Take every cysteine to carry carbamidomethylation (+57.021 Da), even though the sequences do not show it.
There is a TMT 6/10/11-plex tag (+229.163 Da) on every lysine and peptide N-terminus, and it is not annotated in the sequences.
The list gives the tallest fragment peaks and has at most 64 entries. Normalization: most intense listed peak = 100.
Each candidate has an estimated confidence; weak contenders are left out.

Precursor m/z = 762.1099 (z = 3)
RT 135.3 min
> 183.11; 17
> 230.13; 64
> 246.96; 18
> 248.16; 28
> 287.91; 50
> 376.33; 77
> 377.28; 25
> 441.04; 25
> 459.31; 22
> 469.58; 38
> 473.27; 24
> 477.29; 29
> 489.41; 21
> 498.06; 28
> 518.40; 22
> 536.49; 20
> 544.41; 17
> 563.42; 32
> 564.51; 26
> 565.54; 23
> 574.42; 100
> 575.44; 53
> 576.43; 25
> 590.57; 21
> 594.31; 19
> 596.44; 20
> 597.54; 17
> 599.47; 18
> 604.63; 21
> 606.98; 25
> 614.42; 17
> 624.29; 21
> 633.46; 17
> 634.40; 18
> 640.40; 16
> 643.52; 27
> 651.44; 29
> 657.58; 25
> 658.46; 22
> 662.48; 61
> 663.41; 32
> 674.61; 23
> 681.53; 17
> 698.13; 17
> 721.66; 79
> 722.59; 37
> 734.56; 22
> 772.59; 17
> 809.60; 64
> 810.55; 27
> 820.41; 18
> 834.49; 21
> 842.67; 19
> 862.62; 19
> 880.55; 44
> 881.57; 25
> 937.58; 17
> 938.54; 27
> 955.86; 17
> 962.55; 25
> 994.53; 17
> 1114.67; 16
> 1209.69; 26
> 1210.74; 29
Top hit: YGLVFAGGASGLQIFPTK 99%
Share of listed intensity explained: 46% | Bond coverage: 13 of 17 | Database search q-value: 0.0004 | Protein's organism: Homo sapiens | Order taken from the database: Y1-L3, A9-G11
Labelled peaks: 287.91 y3++; 376.33 y1; 377.28 y1 13C; 477.29 y2; 563.42 b3; 574.42 y3; 596.44 b11-H2O++; 662.48 b4; 663.41 b4 13C; 674.61 y11++; 721.66 y4; 722.59 y4 13C; 809.60 b5; 810.55 b5 13C; 834.49 y5; 862.62 b6-H2O; 880.55 b6; 881.57 b6 13C; 937.58 b7; 962.55 y6; 994.53 b8; 1209.69 b11

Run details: The sample was taken from Homo sapiens. Digestion of the proteins employed trypsin. Acquired on Orbitrap Fusion with HCD. MS2 resolution: low (0.5 m/z tolerance).